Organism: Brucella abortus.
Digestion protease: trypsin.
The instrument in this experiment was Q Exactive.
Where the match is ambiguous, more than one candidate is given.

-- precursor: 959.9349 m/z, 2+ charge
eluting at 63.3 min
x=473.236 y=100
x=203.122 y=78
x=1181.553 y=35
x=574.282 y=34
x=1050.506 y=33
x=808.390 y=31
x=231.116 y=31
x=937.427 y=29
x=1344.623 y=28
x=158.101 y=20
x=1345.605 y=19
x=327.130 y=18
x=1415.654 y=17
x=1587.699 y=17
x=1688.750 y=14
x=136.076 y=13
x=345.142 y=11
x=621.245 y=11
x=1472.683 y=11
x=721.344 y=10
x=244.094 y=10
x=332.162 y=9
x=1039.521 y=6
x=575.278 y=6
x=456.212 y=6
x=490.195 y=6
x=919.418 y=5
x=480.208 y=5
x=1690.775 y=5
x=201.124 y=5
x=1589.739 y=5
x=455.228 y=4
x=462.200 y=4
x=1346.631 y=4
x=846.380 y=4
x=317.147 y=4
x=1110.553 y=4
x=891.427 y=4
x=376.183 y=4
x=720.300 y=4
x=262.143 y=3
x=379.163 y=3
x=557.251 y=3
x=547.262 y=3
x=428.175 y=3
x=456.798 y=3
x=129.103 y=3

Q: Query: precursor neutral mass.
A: That works out to 1917.855 Da: (m/z − 1.00728) × 2.

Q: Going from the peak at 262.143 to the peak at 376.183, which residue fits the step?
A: The gap comes to 114.040. The residue that fits is asparagine (N), residue mass 114.043.

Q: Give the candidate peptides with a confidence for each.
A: MVTN[Deamidated]GAYMLESFTPNDK [0.99]

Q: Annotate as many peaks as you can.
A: 129.103 y(1)-H2O+, 136.076 imm(Y), 201.124 internal VT, 203.122 a(2)+, 231.116 b(2)+, 244.094 internal N[Deamidated]GA, 262.143 y(2)+, 327.130 internal PND, 332.162 b(3)+, 345.142 internal TN[Deamidated]GA, 376.183 y(3)+, 428.175 internal TPND, 455.228 y(4)-H2O+, 456.212 y(4)-NH3+, 473.236 y(4)+, 557.251 y(5)-NH3+, 574.282 y(5)+, 720.300 b(7)-H2O+, 721.344 y(6)+, 808.390 y(7)+, 919.418 y(8)-H2O+, 937.427 y(8)+, 1050.506 y(9)+, 1181.553 y(10)+, 1344.623 y(11)+, 1345.605 b(12)+, 1415.654 y(12)+, 1472.683 y(13)+, 1587.699 y(14)+, 1688.750 y(15)+